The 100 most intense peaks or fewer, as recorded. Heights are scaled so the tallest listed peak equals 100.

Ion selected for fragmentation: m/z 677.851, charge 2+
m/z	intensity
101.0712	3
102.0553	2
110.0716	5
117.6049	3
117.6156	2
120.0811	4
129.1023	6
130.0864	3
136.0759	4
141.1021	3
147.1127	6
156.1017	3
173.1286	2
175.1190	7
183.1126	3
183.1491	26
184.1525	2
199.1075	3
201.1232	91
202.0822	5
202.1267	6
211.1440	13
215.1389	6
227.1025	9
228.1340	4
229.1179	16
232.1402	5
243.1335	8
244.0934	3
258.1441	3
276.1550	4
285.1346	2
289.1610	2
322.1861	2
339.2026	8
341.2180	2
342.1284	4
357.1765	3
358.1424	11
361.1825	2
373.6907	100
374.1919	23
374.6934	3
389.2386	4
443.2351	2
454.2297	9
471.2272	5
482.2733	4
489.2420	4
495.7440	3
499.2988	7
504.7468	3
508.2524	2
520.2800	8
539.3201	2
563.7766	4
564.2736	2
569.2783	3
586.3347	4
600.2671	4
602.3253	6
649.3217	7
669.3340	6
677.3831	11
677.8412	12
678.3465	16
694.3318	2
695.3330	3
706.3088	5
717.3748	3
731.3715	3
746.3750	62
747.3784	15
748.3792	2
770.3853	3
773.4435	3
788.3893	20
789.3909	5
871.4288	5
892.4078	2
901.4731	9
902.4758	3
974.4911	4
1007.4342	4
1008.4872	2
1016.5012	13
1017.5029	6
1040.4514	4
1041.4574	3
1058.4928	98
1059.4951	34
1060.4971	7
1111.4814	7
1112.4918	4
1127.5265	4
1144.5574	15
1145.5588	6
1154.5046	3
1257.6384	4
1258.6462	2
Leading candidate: PLQDLGELQEGR 99%
Mods: none | Formula: C57H95N17O21 | Calculated monoisotopic mass: 1353.6888 Da | Intensity explained: 22% | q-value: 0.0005 | Protein: Titin (PSYICH_LOCUS13344, A0A9P0D1M7) | Residues: 735-746 | Precursor neutral mass: 1353.687 Da
Matched peaks:
175.1190	y1
232.1402	y2
361.1825	y3
489.2420	y4
602.3253	y5
731.3715	y6
788.3893	y7
901.4731	y8
1016.5012	y9
1144.5574	y10
1257.6384	y11
211.1440	b2
339.2026	b3
454.2297	b4
471.2272	y4-H2O
770.3853	y7-H2O
1127.5265	y10-NH3
563.7766	y10-H2O++
183.1491	a2
669.3340	p-NH3++
357.1765	int(LQD)
101.0712	imm Q
102.0553	imm E
184.1525	a2 isotope
564.2736	y10-H2O++ isotope
789.3909	y7 isotope
902.4758	y8 isotope
1017.5029	y9 isotope
1145.5588	y10 isotope
1258.6462	y11 isotope

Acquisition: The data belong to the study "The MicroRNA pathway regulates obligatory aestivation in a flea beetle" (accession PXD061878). The sample derives from Psylliodes chrysocephalus. The sample: material: whole body, adult females (pool of 4). Protein cleavage by trypsin. Setup: Q Exactive, HCD.